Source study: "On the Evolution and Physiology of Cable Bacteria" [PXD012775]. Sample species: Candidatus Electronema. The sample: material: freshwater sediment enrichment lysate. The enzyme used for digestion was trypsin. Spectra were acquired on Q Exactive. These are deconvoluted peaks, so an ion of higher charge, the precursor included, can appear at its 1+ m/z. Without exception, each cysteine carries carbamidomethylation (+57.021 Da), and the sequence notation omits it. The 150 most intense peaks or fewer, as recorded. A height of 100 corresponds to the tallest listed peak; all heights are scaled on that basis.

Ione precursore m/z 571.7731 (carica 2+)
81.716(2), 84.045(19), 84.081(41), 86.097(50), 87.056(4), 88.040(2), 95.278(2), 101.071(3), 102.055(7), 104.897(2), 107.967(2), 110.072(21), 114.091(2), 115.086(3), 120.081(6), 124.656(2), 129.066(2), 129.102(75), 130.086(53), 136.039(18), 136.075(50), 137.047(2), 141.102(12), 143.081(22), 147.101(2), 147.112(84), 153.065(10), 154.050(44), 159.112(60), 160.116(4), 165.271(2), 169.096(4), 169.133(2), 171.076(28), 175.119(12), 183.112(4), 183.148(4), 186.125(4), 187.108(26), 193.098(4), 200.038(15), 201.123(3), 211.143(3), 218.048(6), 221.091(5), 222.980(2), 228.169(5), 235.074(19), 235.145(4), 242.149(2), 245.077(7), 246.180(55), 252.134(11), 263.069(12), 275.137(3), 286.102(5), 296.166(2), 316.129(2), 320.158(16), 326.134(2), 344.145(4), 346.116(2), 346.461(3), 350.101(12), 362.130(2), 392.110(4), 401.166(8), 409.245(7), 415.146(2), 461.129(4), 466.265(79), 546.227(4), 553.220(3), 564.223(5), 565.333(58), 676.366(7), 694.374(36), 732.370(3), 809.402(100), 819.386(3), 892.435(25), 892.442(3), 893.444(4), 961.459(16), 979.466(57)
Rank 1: VSM[+15.9949]DEVGYVK
Confidence: 99%
Modifications: oxidation on M3
Share of listed intensity explained: 70%
Cleavages seen: 8 of 9
Order taken from the database: V1-S2
Ion assignments:
y1: 147.112
y2: 246.180
y3: 409.245
y4: 466.265
y5: 565.333
y6: 694.374
y7: 809.402
b2: 187.108
y1-H2O: 129.102
y1-NH3: 130.086
y2-H2O: 228.169
y6-H2O: 676.366
y8-CH4SO: 892.442
y9-CH4SO: 979.466
b2-H2O: 169.096
b3-H2O: 316.129
a2: 159.112
GY-CO internal: 193.098
GY internal: 221.091
SM[+15.9949] internal: 235.074
DE internal: 245.077
M[+15.9949]D internal: 263.069
VGY internal: 320.158
DEV-H2O internal: 326.134
DEV internal: 344.145
SM[+15.9949]D internal: 350.101
M[+15.9949]DE internal: 392.110
DEVG internal: 401.166
imm E-H2O: 84.045
imm K-NH3: 84.081
imm D: 88.040
imm E: 102.055
imm Y: 136.075
a2 isotope: 160.116